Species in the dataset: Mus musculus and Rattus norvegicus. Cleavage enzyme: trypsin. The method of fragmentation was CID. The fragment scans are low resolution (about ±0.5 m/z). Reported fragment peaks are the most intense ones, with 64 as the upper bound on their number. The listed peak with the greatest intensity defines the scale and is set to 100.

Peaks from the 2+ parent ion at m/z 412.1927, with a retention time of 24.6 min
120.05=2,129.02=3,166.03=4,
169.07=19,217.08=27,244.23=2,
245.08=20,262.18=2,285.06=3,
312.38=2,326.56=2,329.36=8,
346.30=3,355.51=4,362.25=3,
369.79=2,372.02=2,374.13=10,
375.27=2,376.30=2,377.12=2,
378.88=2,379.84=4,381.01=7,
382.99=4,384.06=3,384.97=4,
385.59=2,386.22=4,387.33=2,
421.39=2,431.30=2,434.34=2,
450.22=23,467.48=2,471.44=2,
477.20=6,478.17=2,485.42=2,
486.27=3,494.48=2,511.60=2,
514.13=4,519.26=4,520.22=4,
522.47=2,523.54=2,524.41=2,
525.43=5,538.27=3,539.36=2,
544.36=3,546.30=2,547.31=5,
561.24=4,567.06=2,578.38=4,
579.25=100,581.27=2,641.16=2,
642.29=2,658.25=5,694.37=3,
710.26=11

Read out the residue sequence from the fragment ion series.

Converting the precursor at m/z 412.1927 (2+) to neutral mass gives 822.371 Da.

y series, C-terminal end first, starting from the mass of water plus a proton (19.018):
y2 262.18: +243.16 = a mass that would fit D + K/Q, or E + N, or G + W, or R + S
y4 450.22: +188.04 = a mass that would fit G + M, or S + T
y5 579.25: +129.03 = E
y6 710.26: +131.01 = M
Interval from the last y ion to the full peptide (MH+): 113.12 = L/I

b-ion ladder, read starting at the N-terminus, from a single proton (1.007):
b2 245.08: +244.07 = a mass that would fit D + E, or F + P, or L/I + M, or M(+15.99) + P
b3 374.13: +129.05 = E
b4 431.30: +57.17 = G
Last b ion to MH+ minus water: 374.07 = an unread stretch

Joining the ladders at b 431.30 and y 262.18: 130.91 = M

So far the sequence reads LMEGM{243.16}, with masses in place of the unread parts. Mass does not tell L from I, so L stands for either.

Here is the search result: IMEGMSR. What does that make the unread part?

SR weighs 243.133, for the gap of 243.16.
Total: 822.373 Da calculated, 822.371 Da from the precursor.

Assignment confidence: 95%
Identified fragments:
* 217.08 = a2
* 245.08 = b2
* 262.18 = y2
* 374.13 = b3
* 375.27 = b3 13C
* 431.30 = b4
* 450.22 = y4
* 561.24 = y5-H2O
* 579.25 = y5
* 710.26 = y6